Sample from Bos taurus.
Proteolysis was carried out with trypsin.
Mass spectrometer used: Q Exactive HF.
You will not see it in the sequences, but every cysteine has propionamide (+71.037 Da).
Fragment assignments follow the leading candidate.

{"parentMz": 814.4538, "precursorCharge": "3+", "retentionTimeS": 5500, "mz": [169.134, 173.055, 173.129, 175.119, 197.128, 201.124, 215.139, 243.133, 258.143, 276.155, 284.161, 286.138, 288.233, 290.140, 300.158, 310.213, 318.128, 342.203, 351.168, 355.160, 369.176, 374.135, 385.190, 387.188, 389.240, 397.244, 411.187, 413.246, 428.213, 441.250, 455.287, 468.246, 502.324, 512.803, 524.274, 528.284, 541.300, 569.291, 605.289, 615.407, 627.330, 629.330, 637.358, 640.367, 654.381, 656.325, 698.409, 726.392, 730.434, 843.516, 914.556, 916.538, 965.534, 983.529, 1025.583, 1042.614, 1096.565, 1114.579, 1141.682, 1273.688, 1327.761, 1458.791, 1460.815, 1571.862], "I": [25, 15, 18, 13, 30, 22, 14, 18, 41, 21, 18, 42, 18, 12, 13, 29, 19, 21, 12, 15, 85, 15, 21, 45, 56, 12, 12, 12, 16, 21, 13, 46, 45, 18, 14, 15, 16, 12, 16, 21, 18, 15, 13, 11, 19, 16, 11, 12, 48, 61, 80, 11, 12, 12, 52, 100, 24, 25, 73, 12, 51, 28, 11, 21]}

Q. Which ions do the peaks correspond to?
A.
m/z 276.155: y2
m/z 389.240: y3
m/z 502.324: y4
m/z 615.407: y5
m/z 730.434: y6
m/z 843.516: y7
m/z 914.556: y8
m/z 1042.614: y9
m/z 1141.682: y10
m/z 1327.761: y11
m/z 1458.791: y12
m/z 173.055: b2
m/z 286.138: b3
m/z 387.188: b4
m/z 983.529: b10
m/z 1114.579: b11
m/z 1025.583: y9-NH3
m/z 512.803: y9-H2O(2+)
m/z 369.176: b4-H2O
m/z 468.246: b5-H2O
m/z 569.291: b6-H2O
m/z 656.325: b7-H2O
m/z 965.534: b10-H2O
m/z 1096.565: b11-H2O
m/z 258.143: a3
m/z 169.134: int PV-CO
m/z 173.129: int TV-CO
m/z 197.128: int PV
m/z 201.124: int TV
m/z 215.139: int LT
m/z 243.133: int LE
m/z 284.161: int SPV
m/z 300.158: int ALD
m/z 310.213: int PVL
m/z 318.128: int MW
m/z 342.203: int LDI
m/z 397.244: int SPVL
m/z 428.213: int QALD
m/z 441.250: int PVLM
m/z 455.287: int LDII
m/z 627.330: int PVLMW

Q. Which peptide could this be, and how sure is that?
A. DGLTVTSPVLMWVQALDIILEK 0.99

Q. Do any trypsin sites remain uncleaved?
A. No site was missed.

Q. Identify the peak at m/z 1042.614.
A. m/z 1042.614 is assigned as y9, that is, the last 9 residues (QALDIILEK), charge 1+.

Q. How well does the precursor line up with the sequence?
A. Theory gives m/z 814.4502; the error is then +4.4 ppm.

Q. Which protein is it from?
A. Xylulose kinase (XYLB, Q3SYZ6), residues 57 to 78.